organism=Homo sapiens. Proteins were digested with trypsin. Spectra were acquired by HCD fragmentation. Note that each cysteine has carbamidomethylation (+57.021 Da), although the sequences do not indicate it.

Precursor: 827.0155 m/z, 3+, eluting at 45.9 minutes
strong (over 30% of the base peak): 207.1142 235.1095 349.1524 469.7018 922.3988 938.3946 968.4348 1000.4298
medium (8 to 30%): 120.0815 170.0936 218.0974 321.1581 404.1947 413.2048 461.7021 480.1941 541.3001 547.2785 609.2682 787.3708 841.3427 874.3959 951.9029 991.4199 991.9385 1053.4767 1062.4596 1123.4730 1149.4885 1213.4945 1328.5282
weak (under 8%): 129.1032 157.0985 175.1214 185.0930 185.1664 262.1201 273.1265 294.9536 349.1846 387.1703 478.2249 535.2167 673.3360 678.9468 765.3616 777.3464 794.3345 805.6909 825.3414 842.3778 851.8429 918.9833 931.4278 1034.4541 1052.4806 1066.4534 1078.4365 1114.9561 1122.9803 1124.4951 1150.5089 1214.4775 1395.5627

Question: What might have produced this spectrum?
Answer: SFNMPSLDKMDGSM(ox)PSEMESSR
Probability correct: 85%
Alternative assignments: SFNMPSLDKMDGSMPSEM(ox)ESSR (prob. 10%)
The doubt is over which residue is modified.

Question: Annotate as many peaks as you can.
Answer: {"1000.43": "y18++", "349.15": "b3", "922.40": "y8", "207.11": "a2", "968.43": "y18-CH4SO++", "235.11": "b2", "991.42": "y18-H2O++", "1123.47": "y20++ isotope", "413.20": "int PSLD", "321.16": "a3", "461.70": "y8++", "480.19": "b4", "1213.49": "y11", "609.27": "y5", "951.90": "y17++", "1149.49": "y11-CH4SO", "1328.53": "y12", "120.08": "imm. F", "541.30": "int PSLDK", "175.12": "y1", "349.18": "y3", "1122.98": "y20++", "262.12": "int FN", "794.33": "y14++", "185.09": "int PS", "825.34": "y7", "851.84": "y15++", "157.10": "int PS-CO", "1395.56": "y13-CH4SO", "535.22": "y9++", "478.22": "y4"}

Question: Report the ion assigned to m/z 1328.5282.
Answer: Assignment for m/z 1328.5282: y12, i.e. the last 12 residues (DGSMPSEMESSR), charge 1+.

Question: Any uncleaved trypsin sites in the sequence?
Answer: 1, after K9.

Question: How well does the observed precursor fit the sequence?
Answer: Using the theoretical m/z of 827.0130, one obtains an error of +3.0 ppm.

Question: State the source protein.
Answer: Melanoma inhibitory activity protein 2 (MIA2, Q96PC5), residues 1250 to 1271; the same sequence is also encoded elsewhere (other genes: 1).